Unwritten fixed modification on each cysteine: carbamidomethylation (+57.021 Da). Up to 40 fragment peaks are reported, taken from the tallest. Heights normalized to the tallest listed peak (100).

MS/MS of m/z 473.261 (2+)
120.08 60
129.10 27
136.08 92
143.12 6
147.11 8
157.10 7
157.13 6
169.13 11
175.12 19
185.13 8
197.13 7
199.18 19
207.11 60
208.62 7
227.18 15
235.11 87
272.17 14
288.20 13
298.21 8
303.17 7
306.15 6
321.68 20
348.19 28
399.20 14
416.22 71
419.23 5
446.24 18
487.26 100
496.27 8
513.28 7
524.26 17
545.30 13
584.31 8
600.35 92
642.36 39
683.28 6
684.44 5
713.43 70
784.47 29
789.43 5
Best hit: GVFPVSSPR - 99%
Mods: none
Intensity explained: 21%
Measured neutral mass: 944.507 Da
Termini: one end was not made by the enzyme
Stretches of unproven order: G1-V2
Peak assignments: 120.08 = imm. F, 129.10 = a2, 157.10 = b2, 175.12 = y1, 272.17 = y2, 321.68 = y6^2+, 446.24 = y4, 545.30 = y5, 642.36 = y6, 789.43 = y7

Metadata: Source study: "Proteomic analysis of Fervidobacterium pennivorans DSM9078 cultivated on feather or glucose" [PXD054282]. Sample organism: Fervidobacterium pennivorans DSM 9078. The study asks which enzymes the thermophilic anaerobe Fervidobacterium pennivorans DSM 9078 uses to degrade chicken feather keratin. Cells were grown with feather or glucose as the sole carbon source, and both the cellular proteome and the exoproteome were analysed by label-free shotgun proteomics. Recorded for this sample: strain: DSM 9078; genome: CP003260. Proteolytic enzyme: trypsin. Instrument of acquisition: Orbitrap Exploris 480.